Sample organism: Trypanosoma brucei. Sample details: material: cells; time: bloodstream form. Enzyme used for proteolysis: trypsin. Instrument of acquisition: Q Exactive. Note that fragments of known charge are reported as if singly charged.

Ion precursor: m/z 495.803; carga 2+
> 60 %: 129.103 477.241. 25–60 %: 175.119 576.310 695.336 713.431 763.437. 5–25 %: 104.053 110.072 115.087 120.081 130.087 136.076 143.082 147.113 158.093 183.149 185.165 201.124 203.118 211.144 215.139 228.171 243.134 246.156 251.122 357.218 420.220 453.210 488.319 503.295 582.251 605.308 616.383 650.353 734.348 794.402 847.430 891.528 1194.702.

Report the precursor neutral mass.
989.591 Da; that is (m/z − 1.00728) times 2.

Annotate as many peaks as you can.
120.081	imm F
129.103	y1-H2O
130.087	y1-NH3
147.113	y1
201.124	y2-NH3
211.144	b2-NH3
228.171	b2
576.310	y5-NH3
650.353	y6
763.437	y7
891.528	y8

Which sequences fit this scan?
VKLGLDFAK (prob. 0.99)

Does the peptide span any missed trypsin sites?
No cut occurred after K2, so the count is 1.

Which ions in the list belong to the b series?
b2.